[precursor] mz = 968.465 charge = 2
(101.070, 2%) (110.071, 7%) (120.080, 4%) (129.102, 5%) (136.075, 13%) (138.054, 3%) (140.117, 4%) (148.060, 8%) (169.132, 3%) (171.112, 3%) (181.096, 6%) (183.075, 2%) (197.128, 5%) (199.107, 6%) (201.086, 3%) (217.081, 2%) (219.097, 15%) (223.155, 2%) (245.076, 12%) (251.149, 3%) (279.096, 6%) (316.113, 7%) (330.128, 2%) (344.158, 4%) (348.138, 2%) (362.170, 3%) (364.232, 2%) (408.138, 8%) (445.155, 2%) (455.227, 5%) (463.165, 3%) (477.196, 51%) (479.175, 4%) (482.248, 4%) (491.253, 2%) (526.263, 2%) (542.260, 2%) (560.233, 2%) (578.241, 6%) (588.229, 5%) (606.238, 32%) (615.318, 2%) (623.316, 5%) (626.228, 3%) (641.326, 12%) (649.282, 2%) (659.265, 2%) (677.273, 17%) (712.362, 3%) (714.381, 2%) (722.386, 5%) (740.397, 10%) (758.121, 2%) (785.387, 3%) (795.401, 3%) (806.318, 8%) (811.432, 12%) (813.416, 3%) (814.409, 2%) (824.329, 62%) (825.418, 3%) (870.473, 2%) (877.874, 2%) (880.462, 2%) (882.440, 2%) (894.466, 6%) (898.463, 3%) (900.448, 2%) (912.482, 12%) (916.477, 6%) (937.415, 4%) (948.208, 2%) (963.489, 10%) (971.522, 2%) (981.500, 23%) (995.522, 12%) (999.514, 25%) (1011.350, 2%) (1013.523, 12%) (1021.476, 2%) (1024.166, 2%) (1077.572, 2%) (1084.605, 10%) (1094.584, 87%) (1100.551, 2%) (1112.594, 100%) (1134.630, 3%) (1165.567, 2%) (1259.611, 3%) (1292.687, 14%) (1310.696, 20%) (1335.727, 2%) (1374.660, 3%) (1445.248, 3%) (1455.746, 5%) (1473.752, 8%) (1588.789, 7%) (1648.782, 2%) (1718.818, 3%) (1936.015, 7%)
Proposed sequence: VPPPYSVATSLPTYDEAE (98%)
Molecular formula: C88H130N18O31 | Theoretical neutral mass: 1934.9149 Da | Backbone bonds with an ion: 12 of 17 | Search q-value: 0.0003 | Protein match: Nedd4 family interacting protein 2 (NDFIP2, F1ML71) | Position in protein: 206-223 | Order taken from the database: V1-P2, P3-S6, P12-T13
Labelled peaks:
b11: 1112.594
b11-H2O: 1094.584
y7: 824.329
int. PTYD: 477.196
int. PTYDE: 606.238
b10: 999.514
b10-H2O: 981.500
b13: 1310.696
int. PTYDEA: 677.273
y2: 219.097
b13-H2O: 1292.687
immonium Y: 136.075
int. DE: 245.076
b8: 811.432
b9: 912.482
b6: 641.326
b7: 740.397
a11: 1084.605
b14: 1473.752
y1: 148.060
y7-H2O: 806.318
int. YDE: 408.138
b15: 1588.789
int. DEA: 316.113
int. YD: 279.096
int. PT-H2O: 181.096
b9-H2O: 894.466
int. PT: 199.107
b6-H2O: 623.316
b14-H2O: 1455.746
int. PPPY: 455.227
b2: 197.128
b7-H2O: 722.386
y8: 937.415
int. PTY-H2O: 344.158
int. YDEA: 479.175
int. VA: 171.112
a2: 169.132
int. PTY: 362.170
y5: 626.228
y2-H2O: 201.086
y4: 463.165
int. PPPYS: 542.260
int. DE-CO: 217.081
y3-H2O: 330.128
y4-H2O: 445.155
a10: 971.522
y3: 348.138

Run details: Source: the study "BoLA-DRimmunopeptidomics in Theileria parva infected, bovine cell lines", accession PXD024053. The sample comes from Bos taurus. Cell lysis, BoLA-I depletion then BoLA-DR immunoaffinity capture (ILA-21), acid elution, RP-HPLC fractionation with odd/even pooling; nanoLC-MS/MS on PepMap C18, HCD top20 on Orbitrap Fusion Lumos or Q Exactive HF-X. Data were acquired on peptides that had not been treated with a protease.